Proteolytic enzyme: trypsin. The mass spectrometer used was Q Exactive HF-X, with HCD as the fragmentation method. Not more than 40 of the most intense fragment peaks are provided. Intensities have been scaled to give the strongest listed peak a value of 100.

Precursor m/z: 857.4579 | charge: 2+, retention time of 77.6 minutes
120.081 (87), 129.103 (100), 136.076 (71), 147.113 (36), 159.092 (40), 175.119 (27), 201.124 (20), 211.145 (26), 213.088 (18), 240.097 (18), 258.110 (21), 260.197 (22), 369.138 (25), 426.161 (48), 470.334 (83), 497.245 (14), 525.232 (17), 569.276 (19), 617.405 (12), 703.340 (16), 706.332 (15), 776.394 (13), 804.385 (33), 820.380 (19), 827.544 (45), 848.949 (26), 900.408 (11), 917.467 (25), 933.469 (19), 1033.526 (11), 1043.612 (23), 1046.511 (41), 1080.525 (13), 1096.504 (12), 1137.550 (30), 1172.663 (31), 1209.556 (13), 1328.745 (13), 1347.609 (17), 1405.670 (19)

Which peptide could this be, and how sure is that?
QEQGVESEPLFPILK - almost certain

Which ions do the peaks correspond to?
147.113 (y1+), 260.197 (y2+), 470.334 (y4+), 617.405 (y5+), 827.544 (y7+), 1043.612 (y9+), 1172.663 (y10+), 1328.745 (y12+), 258.110 (b2+), 129.103 (y1-H2O+), 240.097 (b2-H2O+), 369.138 (b3-NH3+), 426.161 (b4-NH3+), 525.232 (b5-NH3+), 848.949 (precursor-NH3++), 211.145 (int(PL)), 120.081 (immonium F)
Another precursor seems to contribute: SERSSSGLLEWDSKSDALETLGFLNHYQMK (4+, m/z 857.92): 569.276 (y4+), 706.332 (y5+), 804.385 (b8+), 820.380 (y6+), 917.467 (b9+), 1046.511 (b10+), 1080.525 (y8+), 1137.550 (y9+)